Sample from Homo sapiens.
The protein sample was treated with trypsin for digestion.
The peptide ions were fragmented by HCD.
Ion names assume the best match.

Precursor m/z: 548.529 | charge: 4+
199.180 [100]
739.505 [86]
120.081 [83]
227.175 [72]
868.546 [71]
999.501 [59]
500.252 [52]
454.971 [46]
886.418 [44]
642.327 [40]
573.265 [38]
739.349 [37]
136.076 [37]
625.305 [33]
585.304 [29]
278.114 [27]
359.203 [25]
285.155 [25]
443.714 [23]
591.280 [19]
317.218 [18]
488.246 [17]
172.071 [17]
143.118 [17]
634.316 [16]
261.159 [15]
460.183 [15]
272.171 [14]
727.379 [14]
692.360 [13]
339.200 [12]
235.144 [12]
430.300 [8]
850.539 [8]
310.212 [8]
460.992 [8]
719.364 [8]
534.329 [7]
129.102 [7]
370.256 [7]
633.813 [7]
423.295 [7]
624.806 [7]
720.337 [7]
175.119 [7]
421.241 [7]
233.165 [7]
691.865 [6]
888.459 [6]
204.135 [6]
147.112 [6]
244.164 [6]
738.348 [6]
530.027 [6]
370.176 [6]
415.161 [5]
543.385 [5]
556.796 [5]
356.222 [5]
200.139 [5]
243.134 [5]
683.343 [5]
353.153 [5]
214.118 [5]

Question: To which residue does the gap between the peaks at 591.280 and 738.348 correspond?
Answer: Gap of 147.068 observed, consistent with residue mass 147.068 for phenylalanine (F).

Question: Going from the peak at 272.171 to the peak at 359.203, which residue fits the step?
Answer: The spacing of 87.032 matches serine (S), whose residue mass is 87.032.

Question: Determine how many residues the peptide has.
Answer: 19 residues in total.

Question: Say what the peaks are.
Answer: 175.12 = y_1 | 272.17 = y_2 | 359.20 = y_3 | 488.25 = y_4 | 625.31 = y_5 | 739.35 = y_6 | 370.18 = y_6^2+ | 886.42 = y_7 | 443.71 = y_7^2+ | 999.50 = y_8 | 500.25 = y_8^2+ | 556.80 = y_9^2+ | 585.30 = y_10^2+ | 642.33 = y_11^2+ | 691.87 = y_12^2+ | 727.38 = y_13^2+ | 591.28 = b_5 | 738.35 = b_6 | 633.81 = y_11-NH3^2+ | 683.34 = y_12-NH3^2+ | 460.18 = b_4-H2O | 573.27 = b_5-H2O | 720.34 = b_6-H2O | 172.07 = internal-NG | 199.18 = internal-IL-CO | 214.12 = internal-VN | 227.18 = internal-IL | 233.17 = internal-LF-CO | 261.16 = internal-LF | 278.11 = internal-YN | 285.16 = internal-AVN | 120.08 = immonium F | 136.08 = immonium Y

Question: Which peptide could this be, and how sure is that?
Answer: EAYNLFAVNGILFNHESPR
P(correct): 0.99

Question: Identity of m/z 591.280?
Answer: m/z 591.280 is labelled b_5, which refers to the first 5 residues (EAYNL), charge 1+.